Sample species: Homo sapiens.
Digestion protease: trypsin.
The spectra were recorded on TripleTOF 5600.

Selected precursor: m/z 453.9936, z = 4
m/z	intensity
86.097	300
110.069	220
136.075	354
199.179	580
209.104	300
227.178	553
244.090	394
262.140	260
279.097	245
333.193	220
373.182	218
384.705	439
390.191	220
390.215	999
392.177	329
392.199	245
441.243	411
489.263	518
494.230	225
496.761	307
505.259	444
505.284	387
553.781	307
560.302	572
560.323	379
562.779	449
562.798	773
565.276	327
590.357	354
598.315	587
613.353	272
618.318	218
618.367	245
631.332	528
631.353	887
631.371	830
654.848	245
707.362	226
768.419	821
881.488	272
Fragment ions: y4 (390.215), y7 (631.353), y8 (768.419), y11(2+) (562.798), y12(2+) (598.315), a2 (199.179), b2 (227.178), b4 (505.259), y8(2+) (384.705), y9(2+) (441.243), y10(2+) (505.284), y6 (560.323), immonium Y (136.075), y10-NH3(2+) (496.761), y11-H2O(2+) (553.781), immonium L/I (86.097), int(HA) (209.104), y7-H2O (613.353), y9 (881.488), int(YD) (279.097), y13(2+) (654.848), immonium H (110.069), y3 (333.193), y4-NH3 (373.182), b11-H2O(2+) (618.318)
Top hit: LLYDLADQLHAAVGASR
Confidence: confident
Modified residues: none
Formula: C80H129N23O25
Intensity explained: 65%
Cleavages seen: 11 of 16
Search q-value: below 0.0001
Protein: Electron transfer flavoprotein subunit alpha, mitochondrial (ETFA, P13804)
Position in protein: 233-249
Observed mass: 1811.945 Da